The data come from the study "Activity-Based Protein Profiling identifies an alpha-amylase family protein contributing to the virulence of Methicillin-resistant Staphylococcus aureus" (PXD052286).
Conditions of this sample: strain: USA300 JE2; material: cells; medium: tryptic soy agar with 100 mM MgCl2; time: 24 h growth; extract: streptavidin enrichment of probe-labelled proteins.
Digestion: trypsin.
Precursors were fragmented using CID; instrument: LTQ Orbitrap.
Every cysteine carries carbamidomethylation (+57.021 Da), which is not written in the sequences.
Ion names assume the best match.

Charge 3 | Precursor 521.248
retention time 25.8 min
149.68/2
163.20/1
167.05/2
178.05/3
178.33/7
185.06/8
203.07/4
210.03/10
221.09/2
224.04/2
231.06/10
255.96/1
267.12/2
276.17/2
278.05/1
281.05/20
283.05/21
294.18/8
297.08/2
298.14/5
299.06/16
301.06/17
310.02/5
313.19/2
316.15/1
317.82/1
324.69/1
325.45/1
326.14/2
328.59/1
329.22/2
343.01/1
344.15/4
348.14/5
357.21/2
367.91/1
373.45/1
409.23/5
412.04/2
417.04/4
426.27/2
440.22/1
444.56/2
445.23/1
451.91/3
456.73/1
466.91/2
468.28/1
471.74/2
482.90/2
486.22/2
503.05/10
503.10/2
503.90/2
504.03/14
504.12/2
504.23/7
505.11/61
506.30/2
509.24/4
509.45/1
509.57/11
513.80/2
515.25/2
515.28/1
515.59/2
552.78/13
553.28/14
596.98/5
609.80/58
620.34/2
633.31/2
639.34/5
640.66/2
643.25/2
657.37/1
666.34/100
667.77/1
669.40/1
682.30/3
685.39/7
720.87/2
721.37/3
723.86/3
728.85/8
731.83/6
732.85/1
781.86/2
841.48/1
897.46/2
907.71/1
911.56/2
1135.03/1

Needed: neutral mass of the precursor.
With 1.00728 as the proton mass, (m/z − 1.00728) × 3 = 1560.722 Da.

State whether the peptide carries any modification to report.
Nope.

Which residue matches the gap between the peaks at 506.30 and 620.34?
A difference of 114.04 is observed; it matches asparagine (N), residue mass 114.04.

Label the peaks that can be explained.
m/z 666.34: y11++
m/z 609.80: y10++
m/z 553.28: y9++ isotope
m/z 552.78: y9++
m/z 231.06: b2+
m/z 344.15: b3+
m/z 203.07: a2+
m/z 723.86: y12++
m/z 444.56: y11+++
m/z 326.14: b3-H2O+
m/z 620.34: y5+
m/z 515.25: precursor-H2O+++
m/z 482.90: y12+++
m/z 506.30: y4+
m/z 316.15: a3+
m/z 440.22: y7-NH3++

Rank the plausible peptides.
DDINAHFENYPVK [almost certain]